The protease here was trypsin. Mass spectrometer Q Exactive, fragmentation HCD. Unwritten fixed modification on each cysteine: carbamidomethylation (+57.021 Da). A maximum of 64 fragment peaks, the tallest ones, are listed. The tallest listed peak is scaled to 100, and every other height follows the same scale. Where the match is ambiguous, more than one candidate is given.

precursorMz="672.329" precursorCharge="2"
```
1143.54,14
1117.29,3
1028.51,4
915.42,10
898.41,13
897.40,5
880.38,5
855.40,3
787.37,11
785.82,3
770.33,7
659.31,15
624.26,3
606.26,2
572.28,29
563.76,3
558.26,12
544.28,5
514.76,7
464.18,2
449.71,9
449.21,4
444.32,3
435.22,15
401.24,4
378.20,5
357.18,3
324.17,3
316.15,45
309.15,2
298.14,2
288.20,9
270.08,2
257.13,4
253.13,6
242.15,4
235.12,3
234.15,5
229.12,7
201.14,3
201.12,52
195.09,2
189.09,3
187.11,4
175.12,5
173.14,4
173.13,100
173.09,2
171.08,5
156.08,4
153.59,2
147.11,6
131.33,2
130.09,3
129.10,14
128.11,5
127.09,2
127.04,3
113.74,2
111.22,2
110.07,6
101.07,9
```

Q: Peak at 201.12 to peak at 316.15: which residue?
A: A residue mass of 115.03, that of aspartate (D), matches the observed gap of 115.03.

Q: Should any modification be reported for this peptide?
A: No modification to report.

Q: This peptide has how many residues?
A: It has 13 residues.

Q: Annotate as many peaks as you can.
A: 101.07 immonium Q; 110.07 immonium H; 129.10 y1-H2O; 130.09 y1-NH3; 147.11 y1; 173.13 a2; 195.09 internal HG; 201.12 b2; 229.12 internal DI; 234.15 y2; 242.15 internal IQ; 257.13 internal QQ; 298.14 b3-H2O; 316.15 b3; 357.18 internal DIQ; 378.20 y4; 435.22 y5; 449.21 y9-H2O++; 449.71 y9-NH3++; 514.76 y10++; 563.76 y11-NH3++; 572.28 y6; 659.31 y7; 770.33 y8-NH3; 787.37 y8; 897.40 y9-H2O; 898.41 y9-NH3; 915.42 y9; 1028.51 y10; 1143.54 y11

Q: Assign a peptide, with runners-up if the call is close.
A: TVDIQQSHGGSSK
Chance of being right: 99%

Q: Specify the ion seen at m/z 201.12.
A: The peak at m/z 201.12 is b2: the first 2 residues (TV), charge 1+.